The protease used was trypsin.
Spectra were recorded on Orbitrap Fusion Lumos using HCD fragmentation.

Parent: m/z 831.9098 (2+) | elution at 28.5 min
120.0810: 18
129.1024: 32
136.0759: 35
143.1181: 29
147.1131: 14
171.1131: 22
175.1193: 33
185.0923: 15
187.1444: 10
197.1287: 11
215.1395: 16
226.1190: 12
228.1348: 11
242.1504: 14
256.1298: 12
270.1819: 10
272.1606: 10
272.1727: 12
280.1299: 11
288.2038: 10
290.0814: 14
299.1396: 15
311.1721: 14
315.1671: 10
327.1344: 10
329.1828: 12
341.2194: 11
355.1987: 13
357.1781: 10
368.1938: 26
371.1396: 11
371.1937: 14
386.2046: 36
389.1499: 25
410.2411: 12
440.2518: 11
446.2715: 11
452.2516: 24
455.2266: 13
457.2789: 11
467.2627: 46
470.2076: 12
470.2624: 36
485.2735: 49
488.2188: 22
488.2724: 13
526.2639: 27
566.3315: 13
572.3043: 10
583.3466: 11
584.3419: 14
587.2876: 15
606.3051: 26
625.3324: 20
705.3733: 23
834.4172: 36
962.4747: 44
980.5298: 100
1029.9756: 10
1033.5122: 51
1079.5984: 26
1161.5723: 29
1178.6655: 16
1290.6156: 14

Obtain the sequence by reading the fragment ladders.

The precursor appears at m/z 831.9098 with charge 2+; its neutral mass is 1661.805 Da.

y ladder from the C-terminus, baseline water + proton = 19.018:
y1 175.1193: +156.1015 = R
y2 288.2038: +113.0845 = L/I
y4 446.2715: +158.0677 = possibly A + S, or G + T (order not shown)
y5 606.3051: +160.0336 = C(+57.02)
y6 705.3733: +99.0682 = V
y7 834.4172: +129.0439 = E
y8 962.4747: +128.0575 = Q
y9 1033.5122: +71.0375 = A
y10 1161.5723: +128.0601 = Q
y11 1290.6156: +129.0433 = E
End of the y ladder to MH+: 372.20 = a stretch that the mass alone does not identify

Here is the b series, read from the N-terminus and starting from a proton (1.007):
b2 171.1131: +170.1058 = possibly A + V, or G + L/I (order not shown)
b3 272.1606: +101.0475 = T

The complement of y 1290.6156 lies 101.04 from b 272.1606: T

These steps get as far as [170.1058 Da]TTEQAQEVC(+57.02)[158.0677 Da]LR, leaving the gaps open. L = Leu or Ile.

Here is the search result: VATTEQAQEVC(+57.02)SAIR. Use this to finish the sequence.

170.1058 = VA (calculated 170.106)
158.0677 = SA (calculated 158.069)
Peptide mass: 1661.804 Da (calculated).

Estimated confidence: confident
Ion assignments: 143.1181 [a2] | 171.1131 [b2] | 175.1193 [y1] | 272.1606 [b3] | 288.2038 [y2] | 355.1987 [b4-H2O] | 357.1781 [internal QEV] | 371.1396 [internal EVC(+57.02)-H2O] | 389.1499 [internal EVC(+57.02)] | 446.2715 [y4] | 606.3051 [y5] | 705.3733 [y6] | 834.4172 [y7] | 962.4747 [y8] | 1033.5122 [y9] | 1161.5723 [y10] | 1290.6156 [y11]